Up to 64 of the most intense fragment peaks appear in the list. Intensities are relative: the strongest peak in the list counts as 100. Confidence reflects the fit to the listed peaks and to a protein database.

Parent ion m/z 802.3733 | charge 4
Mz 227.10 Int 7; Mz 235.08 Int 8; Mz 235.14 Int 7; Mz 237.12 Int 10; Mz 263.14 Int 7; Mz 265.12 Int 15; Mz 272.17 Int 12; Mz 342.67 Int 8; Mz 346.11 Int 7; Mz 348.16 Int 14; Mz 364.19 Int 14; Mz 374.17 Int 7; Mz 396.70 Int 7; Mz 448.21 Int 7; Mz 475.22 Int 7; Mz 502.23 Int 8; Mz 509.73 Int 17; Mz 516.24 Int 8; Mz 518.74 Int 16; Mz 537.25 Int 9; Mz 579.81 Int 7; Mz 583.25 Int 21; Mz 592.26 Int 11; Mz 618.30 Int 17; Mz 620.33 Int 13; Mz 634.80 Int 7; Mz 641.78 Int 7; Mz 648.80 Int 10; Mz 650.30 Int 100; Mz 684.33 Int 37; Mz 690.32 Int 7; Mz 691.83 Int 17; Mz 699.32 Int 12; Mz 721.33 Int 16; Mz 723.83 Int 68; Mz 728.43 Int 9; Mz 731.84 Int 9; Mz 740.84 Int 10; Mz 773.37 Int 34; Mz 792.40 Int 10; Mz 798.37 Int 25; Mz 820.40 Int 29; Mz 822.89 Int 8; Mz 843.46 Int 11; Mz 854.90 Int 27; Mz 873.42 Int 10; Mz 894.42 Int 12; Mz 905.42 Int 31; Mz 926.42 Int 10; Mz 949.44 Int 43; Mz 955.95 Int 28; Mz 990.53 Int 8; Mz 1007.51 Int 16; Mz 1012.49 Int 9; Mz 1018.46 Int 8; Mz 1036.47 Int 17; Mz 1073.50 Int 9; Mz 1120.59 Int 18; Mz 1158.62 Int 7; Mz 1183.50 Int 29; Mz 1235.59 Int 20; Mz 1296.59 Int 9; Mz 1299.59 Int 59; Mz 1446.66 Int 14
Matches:
1) ASYRDQVESM[+15.9949]LTTYVFPEFQNPAGHM[+15.9949]R (99%)
Modified residues: oxidation on M10 and oxidation on M26
Theoretical neutral mass: 3205.4597 Da
Explained intensity: 87%
Backbone bonds with an ion: 16 of 26
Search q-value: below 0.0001
Species: Drosophila melanogaster
Precursor neutral mass: 3205.464 Da
Residues whose order the peaks leave open: A1-Q6, P17-E18, P22-A23, G24-R27
Ion assignments: 227.10 = internal PE, 235.08 = internal SM[+15.9949], 235.14 = internal YV-28, 237.12 = internal TY-28, 263.14 = internal YV, 265.12 = internal TY, 342.67 = y6^2+, 348.16 = internal SM[+15.9949]L, 364.19 = internal TYV, 374.17 = internal FPE, 475.22 = b8^2+, 502.23 = internal PEFQ, 509.73 = b9-18^2+, 516.24 = y4, 518.74 = b9^2+, 537.25 = y9^2+, 583.25 = b10-18^2+, 592.26 = b10^2+, 618.30 = y11-64^2+, 620.33 = y6-64, 641.78 = y11-17^2+, 648.80 = b11^2+, 650.30 = y11^2+, 684.33 = y6, 690.32 = b12-18^2+, 691.83 = y12-64^2+, 699.32 = b12^2+, 721.33 = b6, 723.83 = y12^2+, 740.84 = b13-18^2+, 773.37 = y13^2+, 792.40 = a7, 798.37 = y7, 820.40 = b7, 854.90 = y14^2+, 873.42 = y15-64^2+, 905.42 = y15^2+, 926.42 = y8, 949.44 = b8, 955.95 = y16^2+, 1012.49 = y17^2+, 1018.46 = b9-18, 1036.47 = b9, 1073.50 = y9, 1183.50 = b10, 1235.59 = y11-64, 1296.59 = b11, 1299.59 = y11, 1446.66 = y12

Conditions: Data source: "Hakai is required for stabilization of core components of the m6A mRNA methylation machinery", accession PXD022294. The material is from Drosophila melanogaster. The peptides come from proteins digested with trypsin. Spectra from Q Exactive Plus, fragmentation method HCD.